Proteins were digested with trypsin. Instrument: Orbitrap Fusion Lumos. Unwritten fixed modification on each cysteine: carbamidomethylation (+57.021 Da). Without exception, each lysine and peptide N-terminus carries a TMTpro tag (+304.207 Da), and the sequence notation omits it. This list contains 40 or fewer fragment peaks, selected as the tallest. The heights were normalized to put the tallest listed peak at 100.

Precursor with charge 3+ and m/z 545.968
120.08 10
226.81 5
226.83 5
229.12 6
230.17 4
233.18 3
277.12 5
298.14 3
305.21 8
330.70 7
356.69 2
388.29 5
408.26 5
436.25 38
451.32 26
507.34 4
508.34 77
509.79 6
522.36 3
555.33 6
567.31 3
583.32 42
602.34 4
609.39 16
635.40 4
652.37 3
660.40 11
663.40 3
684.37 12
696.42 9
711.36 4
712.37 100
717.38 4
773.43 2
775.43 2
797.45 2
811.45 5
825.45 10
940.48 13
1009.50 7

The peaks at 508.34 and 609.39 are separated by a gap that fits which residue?
They sit 101.05 apart, and that matches threonine (T) (residue mass 101.05).

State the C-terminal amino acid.
Lysine, i.e. K.

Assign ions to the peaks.
451.32: y1 | 508.34: y2 | 609.39: y3 | 696.42: y4 | 811.45: y5 | 436.25: b1 | 583.32: b2 | 712.37: b3 | 825.45: b4 | 940.48: b5 | 1009.50: b6-H2O | 408.26: a1 | 555.33: a2 | 684.37: a3 | 797.45: a4 | 229.12: internal LD | 277.12: internal FE | 120.08: imm. F | 305.21: intact tag

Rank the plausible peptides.
MFELDSTGK
Confidence in the match: 0.95

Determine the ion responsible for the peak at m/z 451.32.
At m/z 451.32 the ion is y1, which denotes the last residue (K), charge 1+.

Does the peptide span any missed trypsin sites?
Zero.